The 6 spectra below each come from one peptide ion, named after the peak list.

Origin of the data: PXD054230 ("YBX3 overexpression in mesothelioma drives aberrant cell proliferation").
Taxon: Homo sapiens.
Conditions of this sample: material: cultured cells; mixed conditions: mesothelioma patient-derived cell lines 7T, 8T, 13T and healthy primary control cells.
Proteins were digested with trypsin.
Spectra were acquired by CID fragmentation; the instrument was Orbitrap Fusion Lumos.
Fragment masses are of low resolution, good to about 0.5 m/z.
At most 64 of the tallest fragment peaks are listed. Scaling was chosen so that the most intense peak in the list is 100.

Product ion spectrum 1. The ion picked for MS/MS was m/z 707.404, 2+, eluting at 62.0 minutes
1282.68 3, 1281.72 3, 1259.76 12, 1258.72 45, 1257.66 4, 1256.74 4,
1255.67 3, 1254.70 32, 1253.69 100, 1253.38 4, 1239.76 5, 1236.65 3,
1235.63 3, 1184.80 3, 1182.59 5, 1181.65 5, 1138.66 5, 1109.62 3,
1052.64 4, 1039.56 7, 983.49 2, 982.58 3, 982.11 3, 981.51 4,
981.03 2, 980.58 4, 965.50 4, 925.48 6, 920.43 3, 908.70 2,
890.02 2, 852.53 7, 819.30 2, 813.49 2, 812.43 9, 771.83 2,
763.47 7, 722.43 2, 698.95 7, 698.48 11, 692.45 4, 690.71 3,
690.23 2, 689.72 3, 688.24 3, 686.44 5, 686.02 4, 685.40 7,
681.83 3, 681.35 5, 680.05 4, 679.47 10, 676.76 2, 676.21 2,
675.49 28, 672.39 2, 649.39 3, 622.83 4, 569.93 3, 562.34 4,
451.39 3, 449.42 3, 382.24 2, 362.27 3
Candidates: {"[+304.2071]-GSLSYLNVTR": "probable, 90%"}
Chemical formula: C56[13C]7H105N15[15N]2O19
Share of listed intensity explained: 16%
Residues the ladder does not order: none
Assigned peaks:
1282.68 3 (?), 1281.72 3 (?), 1259.76 12 (?), 1258.72 45 (?), 1257.66 4 (?), 1256.74 4 (?),
1255.67 3 (?), 1254.70 32 (?), 1253.69 100 (?), 1253.38 4 (?), 1239.76 5 (b9), 1236.65 3 (?),
1235.63 3 (?), 1184.80 3 (?), 1182.59 5 (?), 1181.65 5 (?), 1138.66 5 (b8), 1109.62 3 (?),
1052.64 4 (y9), 1039.56 7 (b7), 983.49 2 (?), 982.58 3 (?), 982.11 3 (?), 981.51 4 (?),
981.03 2 (?), 980.58 4 (?), 965.50 4 (y8), 925.48 6 (b6), 920.43 3 (?), 908.70 2 (?),
890.02 2 (?), 852.53 7 (y7), 819.30 2 (?), 813.49 2 (b5 13C), 812.43 9 (b5), 771.83 2 (?),
763.47 7 (?), 722.43 2 (?), 698.95 7 (?), 698.48 11 (parent-H2O(2+)), 692.45 4 (?), 690.71 3 (?),
690.23 2 (?), 689.72 3 (?), 688.24 3 (?), 686.44 5 (?), 686.02 4 (?), 685.40 7 (?),
681.83 3 (?), 681.35 5 (?), 680.05 4 (?), 679.47 10 (?), 676.76 2 (?), 676.21 2 (?),
675.49 28 (?), 672.39 2 (?), 649.39 3 (b4), 622.83 4 (?), 569.93 3 (?), 562.34 4 (b3),
451.39 3 (?), 449.42 3 (b2), 382.24 2 (?), 362.27 3 (b1)

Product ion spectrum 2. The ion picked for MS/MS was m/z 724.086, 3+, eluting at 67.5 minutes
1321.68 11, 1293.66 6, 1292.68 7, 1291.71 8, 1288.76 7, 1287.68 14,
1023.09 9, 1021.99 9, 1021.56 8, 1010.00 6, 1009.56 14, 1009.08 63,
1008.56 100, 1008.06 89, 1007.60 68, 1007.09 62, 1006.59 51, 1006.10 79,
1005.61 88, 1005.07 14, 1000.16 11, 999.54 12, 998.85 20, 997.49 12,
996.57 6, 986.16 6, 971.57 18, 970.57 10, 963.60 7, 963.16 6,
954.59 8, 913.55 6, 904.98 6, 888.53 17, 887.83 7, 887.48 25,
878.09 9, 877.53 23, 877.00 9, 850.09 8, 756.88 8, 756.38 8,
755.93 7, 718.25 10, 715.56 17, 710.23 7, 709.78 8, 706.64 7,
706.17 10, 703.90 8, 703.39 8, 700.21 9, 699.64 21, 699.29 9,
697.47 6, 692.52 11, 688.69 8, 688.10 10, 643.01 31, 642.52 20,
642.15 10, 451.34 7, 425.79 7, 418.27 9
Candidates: {"[+304.2071]-IK[+304.2071]GC[+57.0215]TDNLTLTVAR": "probable, 90%"}
Chemical formula: C81[13C]14H166N22[15N]4O28S
Share of listed intensity explained: 12%
Residues the ladder does not order: G3-D6, T9-T11
Assigned peaks:
1321.68 11 (?), 1293.66 6 (?), 1292.68 7 (?), 1291.71 8 (?), 1288.76 7 (?), 1287.68 14 (?),
1023.09 9 (?), 1021.99 9 (?), 1021.56 8 (?), 1010.00 6 (?), 1009.56 14 (?), 1009.08 63 (?),
1008.56 100 (?), 1008.06 89 (?), 1007.60 68 (?), 1007.09 62 (?), 1006.59 51 (?), 1006.10 79 (?),
1005.61 88 (?), 1005.07 14 (?), 1000.16 11 (?), 999.54 12 (?), 998.85 20 (b13(2+)), 997.49 12 (?),
996.57 6 (?), 986.16 6 (?), 971.57 18 (?), 970.57 10 (?), 963.60 7 (?), 963.16 6 (b12(2+)),
954.59 8 (?), 913.55 6 (b11(2+)), 904.98 6 (?), 888.53 17 (?), 887.83 7 (?), 887.48 25 (y8),
878.09 9 (?), 877.53 23 (?), 877.00 9 (y13(2+)), 850.09 8 (?), 756.88 8 (?), 756.38 8 (?),
755.93 7 (b8(2+)), 718.25 10 (parent-H2O(3+)), 715.56 17 (?), 710.23 7 (?), 709.78 8 (?), 706.64 7 (?),
706.17 10 (?), 703.90 8 (?), 703.39 8 (?), 700.21 9 (?), 699.64 21 (b7(2+)), 699.29 9 (?),
697.47 6 (?), 692.52 11 (?), 688.69 8 (?), 688.10 10 (?), 643.01 31 (?), 642.52 20 (b6(2+) or y6-H2O),
642.15 10 (?), 451.34 7 (?), 425.79 7 (b2(2+)), 418.27 9 (b1)

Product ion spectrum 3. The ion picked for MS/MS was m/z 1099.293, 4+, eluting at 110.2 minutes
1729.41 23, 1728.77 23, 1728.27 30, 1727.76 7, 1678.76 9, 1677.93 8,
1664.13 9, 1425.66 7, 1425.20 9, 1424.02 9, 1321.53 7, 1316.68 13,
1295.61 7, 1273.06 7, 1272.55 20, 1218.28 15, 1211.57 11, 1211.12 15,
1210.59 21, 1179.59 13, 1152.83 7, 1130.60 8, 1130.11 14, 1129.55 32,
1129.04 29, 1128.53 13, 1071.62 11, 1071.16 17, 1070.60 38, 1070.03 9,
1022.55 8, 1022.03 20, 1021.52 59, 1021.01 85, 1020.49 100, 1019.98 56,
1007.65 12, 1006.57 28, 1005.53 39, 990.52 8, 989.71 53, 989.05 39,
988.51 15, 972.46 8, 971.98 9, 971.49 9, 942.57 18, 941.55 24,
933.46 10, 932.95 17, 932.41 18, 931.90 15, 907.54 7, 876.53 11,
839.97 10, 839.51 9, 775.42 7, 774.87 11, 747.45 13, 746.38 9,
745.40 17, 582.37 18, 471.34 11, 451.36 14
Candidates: {"[+304.2071]-VLMVEEPSMNLEWLYGC[+57.0215]PPPYHTFEEPVYMK[+304.2071]": "probable, 90%"}
Chemical formula: C191[13C]14H303N39[15N]4O55S4
Share of listed intensity explained: 35%
Residues the ladder does not order: V1-V4, P7-L11, E12-Y15, G16-C17, P19-E25, P27-V28
Assigned peaks:
1729.41 23 (?), 1728.77 23 (?), 1728.27 30 (?), 1727.76 7 (b26(2+)), 1678.76 9 (?), 1677.93 8 (?),
1664.13 9 (?), 1425.66 7 (?), 1425.20 9 (?), 1424.02 9 (y20(2+)), 1321.53 7 (?), 1316.68 13 (?),
1295.61 7 (?), 1273.06 7 (?), 1272.55 20 (?), 1218.28 15 (b18-H2O(2+)), 1211.57 11 (?), 1211.12 15 (?),
1210.59 21 (?), 1179.59 13 (?), 1152.83 7 (?), 1130.60 8 (?), 1130.11 14 (?), 1129.55 32 (?),
1129.04 29 (y16(2+)), 1128.53 13 (?), 1071.62 11 (?), 1071.16 17 (?), 1070.60 38 (y6), 1070.03 9 (b15(2+)),
1022.55 8 (?), 1022.03 20 (?), 1021.52 59 (?), 1021.01 85 (?), 1020.49 100 (y14(2+)), 1019.98 56 (?),
1007.65 12 (?), 1006.57 28 (b6 13C), 1005.53 39 (b6), 990.52 8 (?), 989.71 53 (?), 989.05 39 (?),
988.51 15 (b14(2+) or b6-NH3), 972.46 8 (?), 971.98 9 (?), 971.49 9 (y13(2+)), 942.57 18 (y5 13C), 941.55 24 (y5),
933.46 10 (?), 932.95 17 (?), 932.41 18 (?), 931.90 15 (?), 907.54 7 (?), 876.53 11 (b5),
839.97 10 (?), 839.51 9 (?), 775.42 7 (?), 774.87 11 (?), 747.45 13 (b4), 746.38 9 (y3 13C),
745.40 17 (y3), 582.37 18 (y2), 471.34 11 (y5(2+)), 451.36 14 (y1)

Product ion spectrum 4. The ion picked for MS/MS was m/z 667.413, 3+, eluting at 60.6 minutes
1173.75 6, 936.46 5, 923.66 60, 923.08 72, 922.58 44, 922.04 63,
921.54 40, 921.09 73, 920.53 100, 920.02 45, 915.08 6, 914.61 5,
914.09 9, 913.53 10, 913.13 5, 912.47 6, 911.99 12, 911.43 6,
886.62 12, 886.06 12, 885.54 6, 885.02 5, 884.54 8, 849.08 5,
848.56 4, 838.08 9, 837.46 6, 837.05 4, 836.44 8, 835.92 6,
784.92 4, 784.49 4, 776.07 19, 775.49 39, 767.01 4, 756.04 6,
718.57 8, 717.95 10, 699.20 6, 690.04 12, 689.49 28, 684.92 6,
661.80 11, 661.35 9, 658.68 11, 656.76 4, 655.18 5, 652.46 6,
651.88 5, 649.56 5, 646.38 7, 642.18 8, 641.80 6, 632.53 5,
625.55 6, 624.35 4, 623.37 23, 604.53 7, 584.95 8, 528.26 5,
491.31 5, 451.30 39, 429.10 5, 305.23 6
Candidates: {"[+304.2071]-SVLNNLK[+304.2071]GDK[+304.2071]": "confident, 99%"}
Chemical formula: C70[13C]21H157N17[15N]6O25
Share of listed intensity explained: 19%
Residues the ladder does not order: S1-V2, L6-K7
Assigned peaks:
1173.75 6 (?), 936.46 5 (?), 923.66 60 (?), 923.08 72 (?), 922.58 44 (?), 922.04 63 (?),
921.54 40 (?), 921.09 73 (?), 920.53 100 (?), 920.02 45 (?), 915.08 6 (?), 914.61 5 (?),
914.09 9 (?), 913.53 10 (?), 913.13 5 (?), 912.47 6 (?), 911.99 12 (?), 911.43 6 (?),
886.62 12 (?), 886.06 12 (?), 885.54 6 (?), 885.02 5 (?), 884.54 8 (?), 849.08 5 (?),
848.56 4 (?), 838.08 9 (?), 837.46 6 (?), 837.05 4 (?), 836.44 8 (?), 835.92 6 (?),
784.92 4 (?), 784.49 4 (?), 776.07 19 (?), 775.49 39 (b9(2+)), 767.01 4 (?), 756.04 6 (?),
718.57 8 (?), 717.95 10 (b8(2+)), 699.20 6 (y7(2+)), 690.04 12 (?), 689.49 28 (b7(2+)), 684.92 6 (?),
661.80 11 (parent-H2O(3+)), 661.35 9 (?), 658.68 11 (?), 656.76 4 (?), 655.18 5 (?), 652.46 6 (?),
651.88 5 (?), 649.56 5 (?), 646.38 7 (?), 642.18 8 (y6(2+)), 641.80 6 (?), 632.53 5 (?),
625.55 6 (?), 624.35 4 (y3 13C), 623.37 23 (y3), 604.53 7 (b3), 584.95 8 (y5(2+)), 528.26 5 (?),
491.31 5 (b2), 451.30 39 (y1), 429.10 5 (?), 305.23 6 (?)

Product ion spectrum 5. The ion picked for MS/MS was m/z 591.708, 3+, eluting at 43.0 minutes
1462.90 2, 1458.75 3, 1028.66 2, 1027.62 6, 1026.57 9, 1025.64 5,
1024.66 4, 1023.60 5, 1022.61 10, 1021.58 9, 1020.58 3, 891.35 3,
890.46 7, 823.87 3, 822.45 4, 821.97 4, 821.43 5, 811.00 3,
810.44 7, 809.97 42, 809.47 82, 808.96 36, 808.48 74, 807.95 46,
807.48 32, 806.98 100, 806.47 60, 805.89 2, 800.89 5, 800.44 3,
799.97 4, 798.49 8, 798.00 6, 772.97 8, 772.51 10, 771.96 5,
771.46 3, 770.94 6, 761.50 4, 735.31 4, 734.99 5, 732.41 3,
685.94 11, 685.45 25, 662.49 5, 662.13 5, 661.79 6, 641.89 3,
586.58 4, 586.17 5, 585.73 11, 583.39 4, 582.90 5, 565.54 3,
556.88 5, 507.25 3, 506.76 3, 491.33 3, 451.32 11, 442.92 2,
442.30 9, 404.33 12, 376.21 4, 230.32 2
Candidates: {"[+304.2071]-VSGNVEK[+304.2071]K[+304.2071]": "probable, 90%"}
Chemical formula: C60[13C]21H140N14[15N]6O22
Share of listed intensity explained: 12%
Residues the ladder does not order: G3-V5
Assigned peaks:
1462.90 2 (?), 1458.75 3 (?), 1028.66 2 (?), 1027.62 6 (?), 1026.57 9 (?), 1025.64 5 (?),
1024.66 4 (?), 1023.60 5 (?), 1022.61 10 (?), 1021.58 9 (?), 1020.58 3 (?), 891.35 3 (b6 13C),
890.46 7 (b6), 823.87 3 (?), 822.45 4 (?), 821.97 4 (?), 821.43 5 (?), 811.00 3 (?),
810.44 7 (?), 809.97 42 (?), 809.47 82 (?), 808.96 36 (?), 808.48 74 (?), 807.95 46 (?),
807.48 32 (?), 806.98 100 (?), 806.47 60 (?), 805.89 2 (?), 800.89 5 (?), 800.44 3 (?),
799.97 4 (?), 798.49 8 (?), 798.00 6 (?), 772.97 8 (?), 772.51 10 (?), 771.96 5 (?),
771.46 3 (?), 770.94 6 (?), 761.50 4 (b5), 735.31 4 (?), 734.99 5 (?), 732.41 3 (?),
685.94 11 (?), 685.45 25 (y7(2+)), 662.49 5 (?), 662.13 5 (?), 661.79 6 (?), 641.89 3 (y6(2+)),
586.58 4 (?), 586.17 5 (?), 585.73 11 (parent-H2O(3+)), 583.39 4 (?), 582.90 5 (?), 565.54 3 (?),
556.88 5 (?), 507.25 3 (?), 506.76 3 (?), 491.33 3 (b2), 451.32 11 (y1), 442.92 2 (?),
442.30 9 (y2(2+)), 404.33 12 (b1), 376.21 4 (a1), 230.32 2 (?)

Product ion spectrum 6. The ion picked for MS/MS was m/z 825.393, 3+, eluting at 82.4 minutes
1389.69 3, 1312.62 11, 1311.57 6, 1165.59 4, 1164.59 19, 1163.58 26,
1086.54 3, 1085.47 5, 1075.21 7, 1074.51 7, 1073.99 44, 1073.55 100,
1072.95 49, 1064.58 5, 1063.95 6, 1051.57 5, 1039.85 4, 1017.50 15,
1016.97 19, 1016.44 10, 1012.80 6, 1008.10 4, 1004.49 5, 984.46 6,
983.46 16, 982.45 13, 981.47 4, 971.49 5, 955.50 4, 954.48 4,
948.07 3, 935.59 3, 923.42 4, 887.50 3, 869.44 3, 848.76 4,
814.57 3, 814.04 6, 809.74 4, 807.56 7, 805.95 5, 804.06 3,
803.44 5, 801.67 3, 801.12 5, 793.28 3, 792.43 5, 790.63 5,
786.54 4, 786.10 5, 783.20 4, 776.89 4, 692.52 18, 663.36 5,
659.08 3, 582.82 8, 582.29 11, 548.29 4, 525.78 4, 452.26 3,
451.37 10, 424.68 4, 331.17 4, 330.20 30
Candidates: {"[+304.2071]-ATGEGGASDLPEDPDEDAIPIT": "probable, 90%"}
Chemical formula: C98[13C]7H165N23[15N]2O43
Share of listed intensity explained: 31%
Residues the ladder does not order: A1-E4, G5-S8, D9-L10, P11-E12, D13-E16, D17-A18, P20-T22
Assigned peaks:
1389.69 3 (b12), 1312.62 11 (?), 1311.57 6 (y12), 1165.59 4 (?), 1164.59 19 (b10 13C), 1163.58 26 (b10),
1086.54 3 (y10 13C), 1085.47 5 (y10), 1075.21 7 (?), 1074.51 7 (?), 1073.99 44 (?), 1073.55 100 (?),
1072.95 49 (b19(2+)), 1064.58 5 (?), 1063.95 6 (?), 1051.57 5 (?), 1039.85 4 (?), 1017.50 15 (?),
1016.97 19 (?), 1016.44 10 (b18(2+)), 1012.80 6 (?), 1008.10 4 (?), 1004.49 5 (?), 984.46 6 (?),
983.46 16 (?), 982.45 13 (?), 981.47 4 (?), 971.49 5 (?), 955.50 4 (?), 954.48 4 (?),
948.07 3 (?), 935.59 3 (b8), 923.42 4 (b16(2+)), 887.50 3 (?), 869.44 3 (?), 848.76 4 (?),
814.57 3 (?), 814.04 6 (?), 809.74 4 (?), 807.56 7 (?), 805.95 5 (?), 804.06 3 (?),
803.44 5 (?), 801.67 3 (?), 801.12 5 (?), 793.28 3 (?), 792.43 5 (?), 790.63 5 (?),
786.54 4 (?), 786.10 5 (?), 783.20 4 (?), 776.89 4 (?), 692.52 18 (a5), 663.36 5 (b4),
659.08 3 (?), 582.82 8 (?), 582.29 11 (b10(2+)), 548.29 4 (?), 525.78 4 (?), 452.26 3 (?),
451.37 10 (?), 424.68 4 (?), 331.17 4 (?), 330.20 30 (y3)